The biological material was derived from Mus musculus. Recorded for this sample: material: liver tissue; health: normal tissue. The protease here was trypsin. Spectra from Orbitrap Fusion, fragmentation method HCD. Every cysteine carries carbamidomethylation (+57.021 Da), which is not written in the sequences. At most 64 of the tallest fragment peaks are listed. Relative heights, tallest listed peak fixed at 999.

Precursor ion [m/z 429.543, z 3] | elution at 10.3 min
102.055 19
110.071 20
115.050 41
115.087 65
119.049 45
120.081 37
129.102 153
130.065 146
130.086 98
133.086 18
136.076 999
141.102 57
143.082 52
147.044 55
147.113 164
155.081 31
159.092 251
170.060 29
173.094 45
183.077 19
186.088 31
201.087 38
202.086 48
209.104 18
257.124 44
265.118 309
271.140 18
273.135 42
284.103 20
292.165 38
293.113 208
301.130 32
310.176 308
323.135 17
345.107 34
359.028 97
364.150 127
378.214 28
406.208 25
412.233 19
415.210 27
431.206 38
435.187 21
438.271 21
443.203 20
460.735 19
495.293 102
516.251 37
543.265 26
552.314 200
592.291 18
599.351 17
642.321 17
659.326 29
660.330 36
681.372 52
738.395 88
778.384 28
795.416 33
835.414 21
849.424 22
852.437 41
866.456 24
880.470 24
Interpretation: YEAANWK[+114.0429]YK
Confidence: firm, 99%
PTMs: a diglycine remnant of ubiquitin on K7
Source protein: Proteasome subunit alpha type-6 (Psma6, Q9QUM9)
Location: 96-104
Neutral mass: 1285.607 Da
Peak assignments:
* 102.055 = imm(E)
* 115.087 = AA-CO internal
* 129.102 = y1-H2O
* 130.086 = y1-NH3
* 136.076 = imm(Y)
* 143.082 = AA internal
* 147.113 = y1
* 159.092 = imm(W)
* 173.094 = EA-CO internal
* 183.077 = EA-H2O internal
* 186.088 = AN internal
* 201.087 = EA internal
* 257.124 = AAN internal
* 265.118 = a2
* 273.135 = NW-CO internal
* 292.165 = y2-H2O
* 293.113 = b2
* 301.130 = NW internal
* 310.176 = y2
* 364.150 = b3
* 378.214 = K[+114.0429]Y-CO internal
* 406.208 = K[+114.0429]Y internal
* 435.187 = b4
* 443.203 = AANW internal
* 543.265 = NWK[+114.0429] internal
* 552.314 = y3
* 592.291 = WK[+114.0429]Y internal
* 738.395 = y4
* 835.414 = y5-NH3
* 852.437 = y5